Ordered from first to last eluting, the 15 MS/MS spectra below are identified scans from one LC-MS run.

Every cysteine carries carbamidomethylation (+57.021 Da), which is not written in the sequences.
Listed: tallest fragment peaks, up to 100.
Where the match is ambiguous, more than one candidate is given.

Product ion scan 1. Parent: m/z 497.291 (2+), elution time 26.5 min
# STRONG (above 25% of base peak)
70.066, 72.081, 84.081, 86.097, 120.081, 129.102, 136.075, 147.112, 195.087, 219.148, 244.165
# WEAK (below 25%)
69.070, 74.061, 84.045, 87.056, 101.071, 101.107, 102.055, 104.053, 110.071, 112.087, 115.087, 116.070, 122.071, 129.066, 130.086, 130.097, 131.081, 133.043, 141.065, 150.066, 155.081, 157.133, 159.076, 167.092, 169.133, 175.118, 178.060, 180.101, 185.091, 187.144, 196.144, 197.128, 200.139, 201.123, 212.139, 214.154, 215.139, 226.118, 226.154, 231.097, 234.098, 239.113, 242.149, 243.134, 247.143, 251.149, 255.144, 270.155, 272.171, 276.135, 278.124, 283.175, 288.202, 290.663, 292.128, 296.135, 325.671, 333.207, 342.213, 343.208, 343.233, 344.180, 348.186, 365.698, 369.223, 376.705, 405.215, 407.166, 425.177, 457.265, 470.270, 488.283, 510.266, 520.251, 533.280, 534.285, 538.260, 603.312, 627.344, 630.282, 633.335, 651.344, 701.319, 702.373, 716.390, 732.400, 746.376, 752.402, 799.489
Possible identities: {"GHTEIIVPK": "high, 99%"}
Annotated peaks:
- 70.066: Imm-P
- 244.165: y2
- 86.097: Imm-L/I
- 129.102: y1-H2O
- 72.081: Imm-V
- 195.087: b2
- 84.081: Imm-K-NH3
- 147.112: y1
- 226.154: y2-H2O
- 110.071: Imm-H
- 167.092: a2
- 84.045: Imm-E-H2O
- 538.260: b5
- 130.086: y1-NH3
- 102.055: Imm-E
- 651.344: b6
- 197.128: internal VP
- 425.177: b4
- 344.180: internal TEI
- 633.335: b6-H2O
- 74.061: Imm-T
- 101.107: Imm-K
- 343.233: y3
- 296.135: b3
- 732.400: b7-H2O
- 215.139: internal EI-CO
- 488.283: prec-H2O^2
- 457.265: internal TEII
- 520.251: b5-H2O
- 231.097: internal TE
- 278.124: b3-H2O
- 169.133: internal VP-CO
- 799.489: y7
- 407.166: b4-H2O
- 510.266: a5
- 243.134: internal EI
- 239.113: internal HT

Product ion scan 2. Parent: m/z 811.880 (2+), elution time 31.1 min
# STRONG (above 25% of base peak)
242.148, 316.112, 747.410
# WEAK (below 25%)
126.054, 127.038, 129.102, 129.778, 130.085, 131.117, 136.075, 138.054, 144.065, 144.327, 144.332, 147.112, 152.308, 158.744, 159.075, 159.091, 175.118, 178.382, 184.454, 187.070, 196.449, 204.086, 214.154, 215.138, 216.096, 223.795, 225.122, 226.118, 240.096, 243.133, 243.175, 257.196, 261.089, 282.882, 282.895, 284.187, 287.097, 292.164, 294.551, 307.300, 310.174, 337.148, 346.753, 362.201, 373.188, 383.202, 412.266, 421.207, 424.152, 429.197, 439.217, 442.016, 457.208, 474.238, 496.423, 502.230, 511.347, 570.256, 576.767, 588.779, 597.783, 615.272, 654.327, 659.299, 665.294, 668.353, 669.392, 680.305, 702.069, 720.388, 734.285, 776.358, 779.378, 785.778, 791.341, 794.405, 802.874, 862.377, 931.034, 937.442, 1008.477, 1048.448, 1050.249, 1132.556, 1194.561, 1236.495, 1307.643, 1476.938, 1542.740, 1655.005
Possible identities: {"DAELWASAHDDHKK": "high, 99%"}
Annotated peaks:
- 316.112: b3
- 187.070: b2
- 1008.477: y9
- 129.102: y1-H2O
- 937.442: y8
- 1194.561: y10
- 779.378: y6
- 159.075: a2
- 412.266: y3
- 147.112: y1
- 597.783: y10^2
- 429.197: b4
- 159.091: Imm-W
- 130.085: y1-NH3
- 654.327: y11^2
- 615.272: b5
- 1307.643: y11
- 802.874: prec-H2O^2
- 257.196: y2-H2O
- 588.779: y10-H2O^2

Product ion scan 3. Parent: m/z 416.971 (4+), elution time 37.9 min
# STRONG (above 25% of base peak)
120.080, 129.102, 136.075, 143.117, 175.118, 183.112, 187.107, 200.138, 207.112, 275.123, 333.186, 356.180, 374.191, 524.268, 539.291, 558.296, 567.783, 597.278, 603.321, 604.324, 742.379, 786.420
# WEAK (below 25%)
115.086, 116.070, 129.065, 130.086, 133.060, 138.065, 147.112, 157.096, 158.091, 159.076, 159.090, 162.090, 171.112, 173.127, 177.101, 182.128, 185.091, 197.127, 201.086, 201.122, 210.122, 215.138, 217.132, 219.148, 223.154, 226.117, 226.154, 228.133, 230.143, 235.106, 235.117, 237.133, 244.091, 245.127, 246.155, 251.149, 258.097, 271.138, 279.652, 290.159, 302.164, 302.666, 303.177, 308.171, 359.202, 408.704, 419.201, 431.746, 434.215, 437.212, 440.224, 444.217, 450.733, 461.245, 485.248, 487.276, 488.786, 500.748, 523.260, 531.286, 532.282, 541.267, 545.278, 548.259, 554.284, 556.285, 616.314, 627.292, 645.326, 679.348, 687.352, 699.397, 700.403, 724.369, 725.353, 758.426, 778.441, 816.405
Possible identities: {"HHVLEAVHPSPQSAR": "high, 99%"}
Annotated peaks:
- 175.118: y1
- 275.123: b2
- 742.379: y7
- 356.180: b3-H2O
- 374.191: b3
- 333.186: y3
- 558.296: y5
- 786.420: b7
- 444.217: y4-NH3
- 725.353: y7-NH3
- 279.652: y5^2
- 158.091: y1-NH3
- 461.245: y4
- 246.155: y2
- 687.352: b6
- 645.326: y6
- 437.212: internal EAVH
- 308.171: internal AVH
- 271.138: y5-NH3^2
- 554.284: b10^2
- 440.224: y8^2
- 487.276: b4
- 419.201: internal HPSP
- 541.267: y5-NH3
- 616.314: b5
- 724.369: y7-H2O
- 138.065: b2^2
- 545.278: b10-H2O^2
- 758.426: a7

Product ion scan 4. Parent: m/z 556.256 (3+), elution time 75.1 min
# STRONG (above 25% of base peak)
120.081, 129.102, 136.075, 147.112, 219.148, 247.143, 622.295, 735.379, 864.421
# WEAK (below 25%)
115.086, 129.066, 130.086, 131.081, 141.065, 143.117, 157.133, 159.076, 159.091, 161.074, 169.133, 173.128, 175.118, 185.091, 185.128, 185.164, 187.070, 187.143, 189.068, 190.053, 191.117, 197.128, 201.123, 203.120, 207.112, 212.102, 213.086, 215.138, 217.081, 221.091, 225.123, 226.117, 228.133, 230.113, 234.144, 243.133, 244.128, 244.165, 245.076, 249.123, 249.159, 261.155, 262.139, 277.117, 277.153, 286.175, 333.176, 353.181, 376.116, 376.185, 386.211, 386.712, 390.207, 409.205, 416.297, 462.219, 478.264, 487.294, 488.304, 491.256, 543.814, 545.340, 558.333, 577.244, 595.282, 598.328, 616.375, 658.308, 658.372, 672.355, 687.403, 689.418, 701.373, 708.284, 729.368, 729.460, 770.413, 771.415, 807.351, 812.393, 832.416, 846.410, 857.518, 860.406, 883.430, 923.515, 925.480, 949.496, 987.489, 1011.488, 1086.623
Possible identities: {"VDRVQMMVMDEADK": "fairly high, 90%"}
Annotated peaks:
- 129.102: y1-H2O
- 147.112: y1
- 708.284: y6
- 729.368: b6
- 130.086: y1-NH3
- 598.328: b5
- 807.351: y7
- 860.406: b7
- 577.244: y5
- 262.139: y2
- 701.373: a6
- 333.176: y3
- 462.219: y4
- 832.416: a7
- 244.128: y2-H2O
Probably co-isolated: VFELMTNTR, charge 2, m/z 555.78; its peaks: y1 175.118, b2 247.143, b3 376.185, y3 390.207, y4 491.256, y5 622.295, y6 735.379, y7 864.421, y8 1011.488

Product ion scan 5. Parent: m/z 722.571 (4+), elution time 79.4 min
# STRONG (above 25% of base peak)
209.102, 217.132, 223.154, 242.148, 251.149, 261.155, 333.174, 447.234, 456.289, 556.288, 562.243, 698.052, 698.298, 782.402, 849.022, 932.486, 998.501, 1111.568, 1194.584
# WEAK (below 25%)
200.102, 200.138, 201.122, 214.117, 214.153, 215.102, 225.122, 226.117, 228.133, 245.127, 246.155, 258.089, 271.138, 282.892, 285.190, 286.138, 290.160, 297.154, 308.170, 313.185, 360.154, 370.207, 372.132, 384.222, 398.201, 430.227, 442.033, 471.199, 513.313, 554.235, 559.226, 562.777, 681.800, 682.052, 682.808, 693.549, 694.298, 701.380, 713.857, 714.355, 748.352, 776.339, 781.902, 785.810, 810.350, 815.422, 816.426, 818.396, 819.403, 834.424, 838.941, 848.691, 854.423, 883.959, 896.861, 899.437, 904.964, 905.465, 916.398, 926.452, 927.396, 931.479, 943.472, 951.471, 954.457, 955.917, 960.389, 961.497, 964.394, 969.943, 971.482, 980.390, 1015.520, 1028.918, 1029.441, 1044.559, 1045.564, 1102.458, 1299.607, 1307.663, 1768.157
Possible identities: {"VPFDASTLHQSDAMAAQHGM(+15.99)VDGGDGEK": "fairly high, 90%"}
Annotated peaks:
- 849.022: y25^3 isotope
- 562.243: y6
- 333.174: y3
- 776.339: y8
- 1028.918: y20^2
- 980.390: y10
- 848.691: y25^3
- 694.298: y14^2
- 810.350: y24^3
- 559.226: y11^2
- 960.389: y19^2
- 916.398: y10-CH4SO

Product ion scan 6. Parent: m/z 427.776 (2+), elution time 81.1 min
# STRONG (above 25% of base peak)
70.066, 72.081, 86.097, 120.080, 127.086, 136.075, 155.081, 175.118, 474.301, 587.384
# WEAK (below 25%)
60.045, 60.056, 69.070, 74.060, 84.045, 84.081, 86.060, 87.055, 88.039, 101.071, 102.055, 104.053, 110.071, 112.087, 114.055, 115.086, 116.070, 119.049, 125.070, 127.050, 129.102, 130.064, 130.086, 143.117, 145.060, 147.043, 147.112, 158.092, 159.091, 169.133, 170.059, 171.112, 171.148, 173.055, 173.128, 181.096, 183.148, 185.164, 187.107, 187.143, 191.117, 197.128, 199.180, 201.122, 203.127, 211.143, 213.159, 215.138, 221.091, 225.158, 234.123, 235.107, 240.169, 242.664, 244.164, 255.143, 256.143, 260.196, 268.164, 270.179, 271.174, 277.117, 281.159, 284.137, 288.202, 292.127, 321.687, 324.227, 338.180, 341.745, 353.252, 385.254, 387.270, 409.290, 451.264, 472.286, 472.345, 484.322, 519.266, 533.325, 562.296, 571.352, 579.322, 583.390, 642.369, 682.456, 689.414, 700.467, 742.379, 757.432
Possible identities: {"GPILSVLR": "high, 99%"}
Annotated peaks:
- 86.097: Imm-L/I
- 70.066: Imm-P
- 155.081: b2
- 72.081: Imm-V
- 127.086: a2
- 587.384: y5
- 474.301: y4
- 175.118: y1
- 700.467: y6
- 268.164: b3
- 183.148: internal PI-CO
- 240.169: a3
- 271.174: y2-NH3
- 211.143: internal PI
- 387.270: y3
- 158.092: y1-NH3
- 185.164: internal VL-CO
- 201.122: internal LS
- 682.456: y6-H2O
- 112.087: Imm-R-NH3
- 187.107: internal SV
- 288.202: y2
- 213.159: internal VL
- 173.128: internal LS-CO
- 60.045: Imm-S
- 324.227: internal PIL

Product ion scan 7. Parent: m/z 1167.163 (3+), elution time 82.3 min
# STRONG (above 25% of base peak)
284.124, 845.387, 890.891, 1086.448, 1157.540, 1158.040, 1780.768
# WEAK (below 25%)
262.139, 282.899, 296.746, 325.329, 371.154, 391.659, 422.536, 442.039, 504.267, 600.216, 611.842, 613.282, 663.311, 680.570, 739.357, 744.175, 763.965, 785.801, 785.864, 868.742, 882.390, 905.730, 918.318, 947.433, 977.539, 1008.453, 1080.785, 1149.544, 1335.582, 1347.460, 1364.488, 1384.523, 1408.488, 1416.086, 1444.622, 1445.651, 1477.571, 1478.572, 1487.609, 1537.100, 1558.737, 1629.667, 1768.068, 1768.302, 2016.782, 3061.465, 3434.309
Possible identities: {"ELPADSGCGGSETESELPSEDESKYPEDLEDK": "fairly high, 90%"}
Annotated peaks:
- 890.891: y15^2
- 845.387: y7
- 284.124: internal PAD
- 1086.448: y30^3
- 1780.768: y15
- 1008.453: y8
- 371.154: internal PADS
- 1487.609: y27^2
- 947.433: y16^2
- 504.267: y4
- 1478.572: b15 isotope
- 1335.582: y24^2
- 262.139: y2
- 1477.571: b15
- 613.282: b6

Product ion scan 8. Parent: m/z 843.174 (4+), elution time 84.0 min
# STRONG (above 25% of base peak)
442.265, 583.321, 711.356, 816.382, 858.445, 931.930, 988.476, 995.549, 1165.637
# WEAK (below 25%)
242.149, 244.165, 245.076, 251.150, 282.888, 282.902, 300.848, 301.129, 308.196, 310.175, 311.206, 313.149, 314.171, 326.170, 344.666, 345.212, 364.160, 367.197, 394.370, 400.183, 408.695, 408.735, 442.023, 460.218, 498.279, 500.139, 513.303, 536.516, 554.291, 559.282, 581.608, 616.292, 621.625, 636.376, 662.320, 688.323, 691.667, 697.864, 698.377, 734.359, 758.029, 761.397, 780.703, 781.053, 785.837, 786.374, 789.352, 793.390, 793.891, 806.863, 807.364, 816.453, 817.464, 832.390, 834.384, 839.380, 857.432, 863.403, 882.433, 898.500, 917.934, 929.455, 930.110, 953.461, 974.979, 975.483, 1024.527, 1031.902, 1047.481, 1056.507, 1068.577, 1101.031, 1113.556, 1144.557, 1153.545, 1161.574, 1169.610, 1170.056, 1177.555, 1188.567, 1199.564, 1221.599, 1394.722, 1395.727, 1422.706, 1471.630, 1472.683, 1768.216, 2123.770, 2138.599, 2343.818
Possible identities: {"RSSEVEQLSQSEDHLHLPQSSPSLNAAPPTK": "high, 99%"}
Annotated peaks:
- 442.265: y4
- 988.476: b17^2
- 995.549: y10
- 816.382: b7
- 931.930: b16^2
- 1169.610: y12
- 1144.557: b10
- 688.323: b6
- 698.377: y7
- 621.625: b16^3
- 863.403: b15^2
- 734.359: b19^3
- 559.282: b5
- 498.279: y10^2
- 345.212: y3
- 513.303: y5
- 1395.727: y14 isotope
- 807.364: b14^2 isotope
- 1101.031: b19^2
- 806.863: b14^2
- 898.500: y9
- 1394.722: y14
- 697.864: y14^2
- 691.667: b18^3
- 313.149: internal PQS
- 344.666: b6^2
- 408.695: b7^2
- 245.076: internal ED
- 616.292: b11^2
- 242.149: internal QL
- 1113.556: y21^2
- 251.150: internal HL
- 460.218: b4
- 400.183: b7-NH3^2
- 554.291: internal PSLNAA
- 367.197: internal APPT

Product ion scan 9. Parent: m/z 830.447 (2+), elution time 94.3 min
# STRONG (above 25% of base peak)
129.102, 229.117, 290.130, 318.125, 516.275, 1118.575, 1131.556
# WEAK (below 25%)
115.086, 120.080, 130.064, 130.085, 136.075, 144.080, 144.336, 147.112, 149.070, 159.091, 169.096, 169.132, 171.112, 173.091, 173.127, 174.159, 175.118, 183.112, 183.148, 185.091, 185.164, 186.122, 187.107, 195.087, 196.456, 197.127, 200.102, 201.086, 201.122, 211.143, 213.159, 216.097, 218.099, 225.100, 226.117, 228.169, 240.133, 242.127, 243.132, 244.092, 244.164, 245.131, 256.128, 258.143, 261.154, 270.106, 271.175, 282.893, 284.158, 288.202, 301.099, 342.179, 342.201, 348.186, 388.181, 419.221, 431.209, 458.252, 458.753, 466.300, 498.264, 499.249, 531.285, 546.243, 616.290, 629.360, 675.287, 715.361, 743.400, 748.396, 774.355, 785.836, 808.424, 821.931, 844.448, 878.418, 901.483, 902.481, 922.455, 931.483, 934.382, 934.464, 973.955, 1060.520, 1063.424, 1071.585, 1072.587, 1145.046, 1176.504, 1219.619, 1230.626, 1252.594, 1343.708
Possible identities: {"DLLVTPVSSATQSVSR": "fairly high, 90%"}
Annotated peaks:
- 1118.575: y11
- 229.117: b2
- 175.118: y1
- 201.122: a2
- 342.201: b3
- 1219.619: y12
- 922.455: y9
- 748.396: y7
- 821.931: prec-NH3^2

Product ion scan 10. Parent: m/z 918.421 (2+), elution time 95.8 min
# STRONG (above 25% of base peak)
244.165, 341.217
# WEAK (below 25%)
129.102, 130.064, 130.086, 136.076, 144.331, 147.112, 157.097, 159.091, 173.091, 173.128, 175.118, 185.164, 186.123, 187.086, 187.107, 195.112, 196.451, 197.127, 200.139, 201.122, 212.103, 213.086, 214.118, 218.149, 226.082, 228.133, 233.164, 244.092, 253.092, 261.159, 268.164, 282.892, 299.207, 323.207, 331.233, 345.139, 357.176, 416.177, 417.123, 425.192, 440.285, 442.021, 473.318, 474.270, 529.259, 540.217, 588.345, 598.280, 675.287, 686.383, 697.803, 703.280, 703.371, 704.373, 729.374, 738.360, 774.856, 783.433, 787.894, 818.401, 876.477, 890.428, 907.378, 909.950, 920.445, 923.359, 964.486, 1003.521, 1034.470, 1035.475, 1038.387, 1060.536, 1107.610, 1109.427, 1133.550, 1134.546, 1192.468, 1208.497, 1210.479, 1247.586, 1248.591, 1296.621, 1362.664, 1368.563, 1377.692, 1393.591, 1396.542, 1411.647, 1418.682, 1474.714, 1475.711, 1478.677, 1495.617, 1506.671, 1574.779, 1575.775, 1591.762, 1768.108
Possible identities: {"TWHDYGYDTAWVPPK": "high, 99%"}
Annotated peaks:
- 341.217: y3
- 244.165: y2
- 129.102: y1-H2O
- 147.112: y1
- 159.091: Imm-W
- 1210.479: b10
- 130.086: y1-NH3
- 425.192: b3
- 136.076: Imm-Y
- 1396.542: b11
- 774.856: y13^2
- 1495.617: b12
- 540.217: b4
- 1134.546: y10 isotope
- 923.359: b7
- 440.285: y4
- 1133.550: y10
- 323.207: y3-H2O
- 1192.468: b10-H2O
- 1411.647: y12
- 1038.387: b8
- 1368.563: a11
- 703.280: b5
- 675.287: a5
- 1296.621: y11
Probably co-isolated: LFVGGLNVDTDDDGLRK, charge 2, m/z 917.47; its peaks: b2 261.159, y4 473.318, b5 474.270, y5 588.345, y6 703.371, y7 818.401, y9 1034.470, y11 1247.586, y14 1474.714

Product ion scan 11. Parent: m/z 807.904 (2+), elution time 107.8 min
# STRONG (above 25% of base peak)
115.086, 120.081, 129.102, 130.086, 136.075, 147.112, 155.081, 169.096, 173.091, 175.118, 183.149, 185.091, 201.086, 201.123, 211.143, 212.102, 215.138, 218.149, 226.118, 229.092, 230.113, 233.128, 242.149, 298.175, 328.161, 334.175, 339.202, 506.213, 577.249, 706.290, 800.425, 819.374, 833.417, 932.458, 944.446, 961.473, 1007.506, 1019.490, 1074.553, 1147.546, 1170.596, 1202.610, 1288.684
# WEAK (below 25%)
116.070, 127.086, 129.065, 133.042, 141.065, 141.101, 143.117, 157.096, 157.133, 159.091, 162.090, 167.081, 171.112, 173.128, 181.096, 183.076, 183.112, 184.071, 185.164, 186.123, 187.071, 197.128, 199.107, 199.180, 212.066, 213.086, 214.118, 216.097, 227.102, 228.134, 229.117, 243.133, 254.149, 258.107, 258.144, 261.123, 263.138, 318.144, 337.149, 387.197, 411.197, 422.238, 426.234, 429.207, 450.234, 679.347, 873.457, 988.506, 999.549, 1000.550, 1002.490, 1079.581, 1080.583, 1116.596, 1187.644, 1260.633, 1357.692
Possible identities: {"EGAPLQSLLEACGNR": "fairly high, 90%"}
Annotated peaks:
- 1019.490: y9
- 1147.546: y10
- 175.118: y1
- 819.374: y7
- 339.202: internal PLQ
- 706.290: y6
- 932.458: y8
- 577.249: y5
- 226.118: internal GAP
- 230.113: a3
- 506.213: y4
- 679.347: y12^2
- 258.107: b3
- 337.149: b4-H2O
- 1357.692: y12
- 450.234: b5-H2O
- 426.234: internal PLQS
- 187.071: b2
- 133.042: Imm-C(cam)
- 1260.633: y11

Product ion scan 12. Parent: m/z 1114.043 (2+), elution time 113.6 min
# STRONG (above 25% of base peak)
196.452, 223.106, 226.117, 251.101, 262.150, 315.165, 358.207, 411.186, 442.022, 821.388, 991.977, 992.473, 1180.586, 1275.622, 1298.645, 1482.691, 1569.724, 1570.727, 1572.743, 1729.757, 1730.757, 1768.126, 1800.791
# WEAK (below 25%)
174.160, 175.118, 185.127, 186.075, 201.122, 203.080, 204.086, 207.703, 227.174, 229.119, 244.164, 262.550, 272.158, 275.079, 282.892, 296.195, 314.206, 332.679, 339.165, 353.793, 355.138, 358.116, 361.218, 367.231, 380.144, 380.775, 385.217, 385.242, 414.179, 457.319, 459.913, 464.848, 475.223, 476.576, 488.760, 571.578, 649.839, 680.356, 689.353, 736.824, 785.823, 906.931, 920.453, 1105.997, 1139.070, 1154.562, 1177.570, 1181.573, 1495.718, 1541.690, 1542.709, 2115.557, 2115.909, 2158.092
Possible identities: {"ILSLACSPSGSSFVCSAAAVSR": "high, 99%"}
Annotated peaks:
- 1482.691: y15
- 1730.757: y17 isotope
- 1570.727: y16 isotope
- 1569.724: y16
- 1729.757: y17
- 1800.791: y18
- 821.388: y8
- 262.150: y2
- 385.242: internal LSLA
- 175.118: y1
- 227.174: b2
- 296.195: b3-H2O
- 1154.562: y11
- 314.206: b3
- 361.218: y3
- 920.453: y9
- 272.158: internal SLA

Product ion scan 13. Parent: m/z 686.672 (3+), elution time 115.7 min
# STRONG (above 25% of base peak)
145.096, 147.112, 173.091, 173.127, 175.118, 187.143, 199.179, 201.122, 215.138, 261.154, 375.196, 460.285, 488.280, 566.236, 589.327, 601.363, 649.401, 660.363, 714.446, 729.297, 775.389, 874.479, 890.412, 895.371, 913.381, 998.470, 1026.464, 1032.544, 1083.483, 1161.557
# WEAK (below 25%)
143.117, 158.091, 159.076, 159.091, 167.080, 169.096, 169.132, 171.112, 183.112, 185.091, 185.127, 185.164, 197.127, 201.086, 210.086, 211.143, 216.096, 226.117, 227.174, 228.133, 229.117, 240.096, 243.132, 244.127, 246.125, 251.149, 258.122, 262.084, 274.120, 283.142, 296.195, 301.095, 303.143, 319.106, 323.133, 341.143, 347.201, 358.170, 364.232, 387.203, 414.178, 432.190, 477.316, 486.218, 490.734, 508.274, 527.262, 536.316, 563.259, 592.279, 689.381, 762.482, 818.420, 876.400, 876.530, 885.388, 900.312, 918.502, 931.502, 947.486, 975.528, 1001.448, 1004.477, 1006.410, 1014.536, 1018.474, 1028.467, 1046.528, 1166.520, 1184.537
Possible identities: {"YRMDYPSLGTCLIINNK": "fairly high, 90%"}
Annotated peaks:
- 729.297: b5
- 488.280: y4
- 566.236: b4
- 375.196: y3
- 913.381: b7
- 601.363: y5
- 895.371: b7-H2O
- 147.112: y1
- 261.154: y2
- 714.446: y6
- 998.470: a8
- 1026.464: b8
- 1083.483: b9
- 1032.544: y9
- 874.479: y7
- 358.170: y3-NH3
- 885.388: a7
- 387.203: internal CLI
- 1014.536: y9-H2O
- 301.095: internal GTC-H2O
- 244.127: y2-NH3
- 1166.520: b10-H2O
- 975.528: y8
- 303.143: b2-NH3
- 432.190: internal LGTC
- 319.106: internal GTC
- 1184.537: b10

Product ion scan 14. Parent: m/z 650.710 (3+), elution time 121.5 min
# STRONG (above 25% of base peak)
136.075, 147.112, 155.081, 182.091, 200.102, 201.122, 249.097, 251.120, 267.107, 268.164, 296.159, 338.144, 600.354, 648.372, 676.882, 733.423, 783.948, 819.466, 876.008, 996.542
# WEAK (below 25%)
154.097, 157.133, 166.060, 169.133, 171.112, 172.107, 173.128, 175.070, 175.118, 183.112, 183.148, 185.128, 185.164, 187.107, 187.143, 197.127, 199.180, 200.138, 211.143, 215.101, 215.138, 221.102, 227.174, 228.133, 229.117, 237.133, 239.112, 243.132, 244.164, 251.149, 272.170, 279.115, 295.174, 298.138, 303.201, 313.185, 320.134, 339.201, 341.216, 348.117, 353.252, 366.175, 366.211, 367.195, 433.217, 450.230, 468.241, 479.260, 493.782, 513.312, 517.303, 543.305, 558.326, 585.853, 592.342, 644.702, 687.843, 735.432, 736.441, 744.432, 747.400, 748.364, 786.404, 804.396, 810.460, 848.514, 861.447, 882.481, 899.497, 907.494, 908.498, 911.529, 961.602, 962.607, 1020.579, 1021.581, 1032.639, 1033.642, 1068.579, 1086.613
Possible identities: {"QALATIGPISVAIDATRPR": "high, 99%"}
Annotated peaks:
- 676.882: y13^2
- 819.466: y16^2
- 783.948: y15^2
- 876.008: y17^2
- 733.423: y14^2
- 268.164: internal IGP
- 182.091: b2-H2O
- 600.354: y5
- 296.159: b3-NH3
- 200.102: b2
- 648.372: y12^2
- 175.118: y1
- 644.702: prec-H2O^3
- 172.107: a2
- 313.185: b3
- 899.497: y8
- 272.170: y2
- 295.174: b3-H2O
- 543.305: y10^2
- 367.195: b4-NH3
- 468.241: b5-NH3
- 366.211: b4-H2O
- 810.460: y7-H2O
- 1068.579: y10-NH3
- 882.481: y8-NH3
- 911.529: y18^2

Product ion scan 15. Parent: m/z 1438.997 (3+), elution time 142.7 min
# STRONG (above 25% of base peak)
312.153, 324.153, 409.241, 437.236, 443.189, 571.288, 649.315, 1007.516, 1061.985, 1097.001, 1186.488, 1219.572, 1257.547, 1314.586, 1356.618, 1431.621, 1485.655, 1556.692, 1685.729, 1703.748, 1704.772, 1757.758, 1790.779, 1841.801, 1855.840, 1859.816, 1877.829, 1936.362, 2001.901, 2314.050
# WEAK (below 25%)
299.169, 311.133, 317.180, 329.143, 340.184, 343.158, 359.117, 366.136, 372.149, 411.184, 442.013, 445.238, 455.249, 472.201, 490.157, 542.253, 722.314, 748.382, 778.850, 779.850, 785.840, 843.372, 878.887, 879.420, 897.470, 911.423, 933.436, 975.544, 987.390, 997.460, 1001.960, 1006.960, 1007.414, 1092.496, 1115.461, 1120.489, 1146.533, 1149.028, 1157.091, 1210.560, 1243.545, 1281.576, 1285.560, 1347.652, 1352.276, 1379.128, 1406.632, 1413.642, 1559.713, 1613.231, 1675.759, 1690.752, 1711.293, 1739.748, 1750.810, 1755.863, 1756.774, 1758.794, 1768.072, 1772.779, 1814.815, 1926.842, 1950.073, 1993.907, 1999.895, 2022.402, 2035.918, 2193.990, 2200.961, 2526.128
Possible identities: {"INDEMFEQLHVEAFSSPPELPDVMKPQDSGSTANEQAVQ": "high, 99%"}
Annotated peaks:
- 1877.829: b16
- 1859.816: b16-H2O
- 324.153: internal PPE
- 437.236: internal PPEL
- 1356.618: b11
- 2001.901: y19
- 1556.692: b13
- 1485.655: b12
- 1219.572: y23^2
- 1431.621: y14
- 1703.748: b14
- 1257.547: b10
- 1790.779: b15
- 2314.050: b20
- 443.189: internal PDVM
- 649.315: internal PPELPD
- 1685.729: b14-H2O
- 312.153: internal PDV
- 571.288: internal PDVMK
- 1559.713: y15
- 1926.842: b35-H2O^2
- 1772.779: b15-H2O
- 2200.961: b19
- 372.149: internal NEQ
- 311.133: internal EQA-H2O
- 445.238: y4
- 299.169: y3-H2O
- 472.201: b4
- 343.158: b3
- 1092.496: a9
- 1690.752: y16
- 2035.918: y37-NH3^2
- 1120.489: b9
- 359.117: internal NDE
- 411.184: internal SPPE
- 2526.128: b22
- 1210.560: y23-H2O^2
- 1675.759: b30-H2O^2
- 340.184: internal PEL
- 1999.895: b36^2
- 1149.028: b20-NH3^2
- 843.372: y8-NH3
- 490.157: internal NDEM
- 1007.414: b8
- 1406.632: y27-H2O^2
- 317.180: y3
- 778.850: b13^2
- 329.143: internal EQA

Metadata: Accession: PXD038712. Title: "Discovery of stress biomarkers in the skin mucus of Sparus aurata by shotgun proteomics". The sample derives from Sparus aurata. Sample conditions: material: skin mucus; treatment: hypoxia. The proteins were cleaved with trypsin. Instrument = Q Exactive.